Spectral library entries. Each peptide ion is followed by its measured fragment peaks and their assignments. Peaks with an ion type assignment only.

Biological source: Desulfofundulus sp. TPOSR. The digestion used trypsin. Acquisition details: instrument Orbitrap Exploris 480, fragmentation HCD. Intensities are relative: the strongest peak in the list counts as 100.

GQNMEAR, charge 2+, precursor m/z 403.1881
101.071 7 Imm-Q
158.093 5 a2
169.062 26 b2-NH3
175.120 11 y1
186.088 31 b2
229.131 2 y2-NH3
246.092 3 int. NM
246.157 29 y2
283.106 4 b3-NH3
300.132 4 b3
358.177 3 y3-NH3
365.671 4 y6-H2O^2
375.137 3 int. NME
375.200 22 y3
506.241 25 y4
603.259 18 y5-NH3
620.285 100 y5
731.316 6 y6-NH3
Probability correct: 0.99

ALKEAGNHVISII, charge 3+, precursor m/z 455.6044
110.072 17 Imm-H
132.103 100 y1
157.134 25 a2
173.130 4 int. IS-CO
185.130 12 b2
201.125 4 int. IS
411.219 76 b8^2
442.271 6 b4
460.753 46 b9^2
517.296 14 b10^2
551.807 52 b11-H2O^2
560.812 20 b11^2
684.373 8 b7
821.431 20 b8
920.497 7 b9
1102.605 6 b11-H2O
1120.618 4 b11
Probability correct: 0.99

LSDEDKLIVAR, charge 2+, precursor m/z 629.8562
102.055 2 Imm-E
173.130 14 a2
175.120 16 y1
183.113 2 b2-H2O
201.125 14 b2
203.067 5 int. SD
217.082 2 int. DE-CO
229.130 2 y2-NH3
244.130 6 int. DK
245.077 6 int. DE
246.158 11 y2
298.141 8 b3-H2O
316.152 10 b3
332.111 4 int. SDE
345.227 24 y3
350.251 4 y6^2
360.106 5 int. DED
407.761 6 y7^2
417.203 4 a4
427.186 4 b4-H2O
445.194 5 b4
447.137 8 int. SDED
458.311 40 y4
463.280 13 y8-H2O^2
472.286 13 y8^2
521.287 2 y9-NH3^2
529.798 41 y9^2
542.212 2 b5-H2O
560.221 9 b5
564.310 10 y10-H2O^2
571.396 54 y5
573.315 100 y10^2
620.851 20 p-H2O^2
670.309 4 b6-H2O
688.319 9 b6
699.492 37 y6
773.405 3 a7
783.392 5 b7-H2O
801.404 13 b7
814.519 36 y7
914.485 6 b8
925.553 3 y8-H2O
943.563 20 y8
1013.563 3 b9
1040.586 2 y9-H2O
1041.570 3 y9-NH3
1058.589 35 y9
1127.608 4 y10-H2O
1145.622 22 y10
Probability correct: 0.99

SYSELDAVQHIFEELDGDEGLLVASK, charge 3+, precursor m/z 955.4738
110.073 14 Imm-H
120.082 10 Imm-F
129.103 42 y1-H2O
136.077 17 Imm-Y
201.126 11 int. LD-CO
217.083 10 int. SE
223.109 100 a2
229.120 17 int. LD
234.146 11 y2
251.105 34 b2
259.096 11 int. EE
287.173 9 y3-H2O
305.185 36 y3
338.136 17 b3
404.254 18 y4
449.169 20 b4-H2O
467.184 15 b4
687.446 23 y7
816.494 14 y8
988.538 46 y10
1085.560 11 y20^2
1103.569 48 y11
1143.063 17 y21^2
1199.606 15 y22^2
1216.660 19 y12
1243.597 13 b11
1307.665 35 y24^2
1390.667 13 b12
Probability correct: 0.99

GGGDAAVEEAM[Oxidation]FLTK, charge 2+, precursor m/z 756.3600
120.082 55 Imm-F
129.103 100 y1-H2O
130.087 25 y1-NH3
147.114 17 y1
287.101 17 b4
340.128 11 b5-H2O
358.136 12 b5
429.179 16 b6
528.250 13 b7
726.386 14 y6
855.418 22 y7
984.479 58 y8
1019.546 19 y9-CH4SO
1083.548 41 y9
1154.606 27 y10
Probability correct: 0.99